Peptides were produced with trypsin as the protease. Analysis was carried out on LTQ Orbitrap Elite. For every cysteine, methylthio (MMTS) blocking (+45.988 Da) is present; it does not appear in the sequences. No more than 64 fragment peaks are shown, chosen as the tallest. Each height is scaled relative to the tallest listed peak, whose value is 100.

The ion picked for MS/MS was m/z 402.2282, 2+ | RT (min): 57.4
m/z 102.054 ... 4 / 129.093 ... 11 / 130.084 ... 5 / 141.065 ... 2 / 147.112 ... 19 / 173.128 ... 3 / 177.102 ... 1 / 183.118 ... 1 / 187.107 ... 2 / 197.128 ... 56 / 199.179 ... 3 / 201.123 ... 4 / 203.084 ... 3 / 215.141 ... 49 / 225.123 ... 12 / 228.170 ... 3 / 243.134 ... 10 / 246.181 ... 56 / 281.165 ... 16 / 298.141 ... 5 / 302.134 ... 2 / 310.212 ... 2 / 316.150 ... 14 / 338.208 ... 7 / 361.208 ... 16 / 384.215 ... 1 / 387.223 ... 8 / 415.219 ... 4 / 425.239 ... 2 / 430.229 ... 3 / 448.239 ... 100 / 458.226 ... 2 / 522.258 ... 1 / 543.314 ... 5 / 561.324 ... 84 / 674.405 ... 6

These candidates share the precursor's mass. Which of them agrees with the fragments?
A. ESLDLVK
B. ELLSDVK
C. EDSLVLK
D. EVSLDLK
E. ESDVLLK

B, namely ELLSDVK. Matched b and y ions stand at 3 for A, 8 for B, 2 for C, 3 for D and 2 for E.

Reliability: confident
Peaks accounted for: a1 at 102.054 | y1-NH3 at 130.084 | y1 at 147.112 | int(LS-CO) at 173.128 | int(LS) at 201.123 | a2 at 215.141 | b2-H2O at 225.123 | y2-H2O at 228.170 | b2 at 243.134 | y2 at 246.181 | y5++ at 281.165 | int(LSD-H2O) at 298.141 | int(SDV) at 302.134 | int(LSD) at 316.150 | b3-H2O at 338.208 | y3 at 361.208 | int(LSDV) at 415.219 | b4-H2O at 425.239 | y4-H2O at 430.229 | y4 at 448.239 | y5-H2O at 543.314 | y5 at 561.324 | y6 at 674.405